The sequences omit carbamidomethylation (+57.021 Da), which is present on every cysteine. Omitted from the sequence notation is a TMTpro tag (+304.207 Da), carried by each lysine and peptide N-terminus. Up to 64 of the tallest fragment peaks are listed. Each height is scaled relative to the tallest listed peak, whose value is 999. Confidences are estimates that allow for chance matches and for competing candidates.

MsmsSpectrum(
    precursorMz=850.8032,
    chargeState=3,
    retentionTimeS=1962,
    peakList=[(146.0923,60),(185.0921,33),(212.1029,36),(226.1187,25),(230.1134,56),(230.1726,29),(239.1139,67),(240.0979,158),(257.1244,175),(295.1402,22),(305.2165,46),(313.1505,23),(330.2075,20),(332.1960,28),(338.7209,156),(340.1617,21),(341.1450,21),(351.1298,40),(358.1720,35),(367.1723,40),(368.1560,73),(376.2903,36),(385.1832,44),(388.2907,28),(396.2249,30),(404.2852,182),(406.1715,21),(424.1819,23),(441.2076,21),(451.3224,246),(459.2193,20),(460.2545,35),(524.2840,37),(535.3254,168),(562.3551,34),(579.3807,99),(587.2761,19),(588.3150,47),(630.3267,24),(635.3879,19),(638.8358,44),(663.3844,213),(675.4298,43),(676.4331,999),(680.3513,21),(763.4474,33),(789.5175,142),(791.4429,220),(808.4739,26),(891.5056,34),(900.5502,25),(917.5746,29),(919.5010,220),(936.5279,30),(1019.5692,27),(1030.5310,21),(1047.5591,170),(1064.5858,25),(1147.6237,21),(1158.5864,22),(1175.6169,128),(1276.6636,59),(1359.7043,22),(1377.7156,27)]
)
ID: VMQQQQQTTQQQLPQK
Confidence: 0.99
Also possible: none in contention
PTMs: only the fixed ones; Molecular formula: C96[13C]14H186N28[15N]4O34S; Precursor mass error: -0.1 ppm; Cleavages seen: 14 of 15; Taxon: Homo sapiens; Observed mass: 2549.388 Da; Stretches of unproven order: none
Annotation: 212.10 -> int(QT-H2O), 226.12 -> int(PQ), 230.11 -> int(QT), 257.12 -> int(QQ), 305.22 -> intact tag, 330.21 -> y_3-NH3++, 338.72 -> y_3++, 340.16 -> int(QQT-H2O), 358.17 -> int(QQT), 376.29 -> a_1+, 385.18 -> int(QQQ), 404.29 -> b_1+, 451.32 -> y_1+, 459.22 -> int(QQTT), 535.33 -> b_2+, 562.36 -> y_2-NH3+, 579.38 -> y_2+, 635.39 -> a_3+, 663.38 -> b_3+, 676.43 -> y_3+, 763.45 -> a_4+, 789.52 -> y_4+, 791.44 -> b_4+, 891.51 -> a_5+, 900.55 -> y_5-NH3+, 917.57 -> y_5+, 919.50 -> b_5+, 1019.57 -> a_6+, 1030.53 -> b_6-NH3+, 1047.56 -> b_6+, 1147.62 -> a_7+, 1158.59 -> b_7-NH3+, 1175.62 -> b_7+, 1276.66 -> b_8+, 1359.70 -> b_9-H2O+, 1377.72 -> b_9+

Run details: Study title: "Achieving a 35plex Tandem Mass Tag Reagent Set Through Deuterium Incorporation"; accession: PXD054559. Sampled organism(s): Homo sapiens. Digested with trypsin. Fragmentation was done with HCD.